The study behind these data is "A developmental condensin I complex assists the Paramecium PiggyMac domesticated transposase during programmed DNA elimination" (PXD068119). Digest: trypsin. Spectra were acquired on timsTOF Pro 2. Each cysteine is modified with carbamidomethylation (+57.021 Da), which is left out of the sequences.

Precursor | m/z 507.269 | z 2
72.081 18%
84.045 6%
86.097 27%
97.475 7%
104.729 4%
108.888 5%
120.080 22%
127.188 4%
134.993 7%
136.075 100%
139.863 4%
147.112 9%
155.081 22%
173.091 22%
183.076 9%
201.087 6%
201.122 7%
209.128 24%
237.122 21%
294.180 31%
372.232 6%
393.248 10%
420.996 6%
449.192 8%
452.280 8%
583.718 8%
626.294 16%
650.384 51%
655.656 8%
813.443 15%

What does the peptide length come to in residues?
9 amino acid residues.

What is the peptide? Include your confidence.
* EAYGSIVFK - almost certain

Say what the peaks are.
147.112 [y1], 294.180 [y2], 393.248 [y3], 650.384 [y6], 813.443 [y7], 201.087 [b2], 183.076 [b2-18], 173.091 [a2], 201.122 [int. SI], 72.081 [imm V], 84.045 [imm E-18], 86.097 [imm L/I], 120.080 [imm F], 136.075 [imm Y]

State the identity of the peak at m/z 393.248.
mz=393.248; ion=y3; description=the last 3 residues (VFK), charge 1+

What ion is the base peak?
Peak at m/z 136.075, assigned imm Y: the immonium ion of tyrosine.